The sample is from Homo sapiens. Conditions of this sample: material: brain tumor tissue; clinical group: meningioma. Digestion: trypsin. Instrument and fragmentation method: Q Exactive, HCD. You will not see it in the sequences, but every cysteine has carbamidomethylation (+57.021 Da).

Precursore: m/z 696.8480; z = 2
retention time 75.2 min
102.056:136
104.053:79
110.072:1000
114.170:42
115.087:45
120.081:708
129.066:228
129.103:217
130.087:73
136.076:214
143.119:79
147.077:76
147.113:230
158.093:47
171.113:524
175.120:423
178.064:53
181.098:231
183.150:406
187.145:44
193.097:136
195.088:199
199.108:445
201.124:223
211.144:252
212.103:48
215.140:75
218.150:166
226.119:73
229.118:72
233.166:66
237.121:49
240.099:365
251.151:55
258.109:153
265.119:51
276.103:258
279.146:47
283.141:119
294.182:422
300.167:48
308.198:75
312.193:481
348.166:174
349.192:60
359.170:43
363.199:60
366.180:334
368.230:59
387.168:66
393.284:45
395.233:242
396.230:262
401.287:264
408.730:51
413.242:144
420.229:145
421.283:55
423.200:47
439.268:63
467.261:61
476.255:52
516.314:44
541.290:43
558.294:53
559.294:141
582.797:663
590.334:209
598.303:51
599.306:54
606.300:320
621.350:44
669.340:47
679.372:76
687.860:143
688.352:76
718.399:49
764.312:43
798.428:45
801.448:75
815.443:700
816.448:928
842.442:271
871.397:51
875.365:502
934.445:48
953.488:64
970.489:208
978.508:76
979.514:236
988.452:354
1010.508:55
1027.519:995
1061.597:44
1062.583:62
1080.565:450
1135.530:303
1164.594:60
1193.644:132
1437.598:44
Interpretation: DIHGQYYDLLR [high]
Modified residues: none | Chemical formula: C63H93N17O19 | Theoretical neutral mass: 1391.6834 Da | Precursor error: -1.4 ppm | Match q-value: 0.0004 | Residues the ladder does not order: D1-I2
Annotated peaks: 175.120 is y1 | 401.287 is y3 | 516.314 is y4 | 679.372 is y5 | 842.442 is y6 | 970.489 is y7 | 1027.519 is y8 | 1164.594 is y9 | 582.797 is y9^2 | 229.118 is b2 | 366.180 is b3 | 423.200 is b4 | 158.093 is y1-NH3 | 953.488 is y7-NH3 | 1010.508 is y8-NH3 | 348.166 is b3-H2O | 201.124 is a2 | 110.072 is immonium H | 136.076 is immonium Y